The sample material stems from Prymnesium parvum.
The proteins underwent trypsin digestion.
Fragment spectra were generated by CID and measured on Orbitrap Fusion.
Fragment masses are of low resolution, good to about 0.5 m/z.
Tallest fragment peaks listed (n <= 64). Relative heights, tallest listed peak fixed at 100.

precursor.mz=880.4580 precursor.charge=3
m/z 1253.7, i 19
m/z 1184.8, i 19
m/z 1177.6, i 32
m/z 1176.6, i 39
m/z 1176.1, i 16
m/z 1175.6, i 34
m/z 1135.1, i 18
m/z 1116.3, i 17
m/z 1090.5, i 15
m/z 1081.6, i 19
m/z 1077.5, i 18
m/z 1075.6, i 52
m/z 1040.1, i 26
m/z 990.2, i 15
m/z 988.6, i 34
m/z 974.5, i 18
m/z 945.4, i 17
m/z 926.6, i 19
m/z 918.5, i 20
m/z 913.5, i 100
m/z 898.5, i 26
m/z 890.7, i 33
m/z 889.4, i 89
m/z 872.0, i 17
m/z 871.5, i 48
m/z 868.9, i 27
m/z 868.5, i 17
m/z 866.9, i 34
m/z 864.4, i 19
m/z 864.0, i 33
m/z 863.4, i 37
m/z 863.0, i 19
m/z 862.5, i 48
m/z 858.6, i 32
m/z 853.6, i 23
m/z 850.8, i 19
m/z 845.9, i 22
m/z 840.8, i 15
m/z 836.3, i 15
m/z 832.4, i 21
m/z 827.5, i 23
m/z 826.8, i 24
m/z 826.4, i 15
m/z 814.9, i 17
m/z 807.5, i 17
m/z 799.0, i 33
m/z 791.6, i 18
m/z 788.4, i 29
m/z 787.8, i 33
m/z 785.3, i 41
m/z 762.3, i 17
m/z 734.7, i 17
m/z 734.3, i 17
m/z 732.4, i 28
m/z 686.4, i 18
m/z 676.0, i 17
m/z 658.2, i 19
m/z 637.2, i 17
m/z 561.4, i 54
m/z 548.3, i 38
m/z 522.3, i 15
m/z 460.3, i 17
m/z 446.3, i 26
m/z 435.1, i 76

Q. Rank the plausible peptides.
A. VRPADFVQPADGPITSVTNLTSTPR (confident, 99%)

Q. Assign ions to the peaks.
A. b8 (913.5); y8 (889.4); y5 (561.4); y10 (1075.6); b7 (785.3); y11 (1176.6); y9 (988.6); b17-H2O^2 (866.9); b23-H2O^2 (1175.6); y17^2 (864.0); y11 iso1 (1177.6); y7 (788.4); b14^2 (732.4); b20^2 (1040.1); b12 (1253.7); b18^2 (926.6); b23^2 (1184.8); b10 (1081.6); b19-H2O^2 (974.5); b6 (686.4); b13^2 (676.0); y4 (460.3); b16^2 (826.4); b21^2 (1090.5)

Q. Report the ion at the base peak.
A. m/z 913.5 is due to b8, that is, the first 8 residues (VRPADFVQ), charge 1+.

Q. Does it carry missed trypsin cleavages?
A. There are none.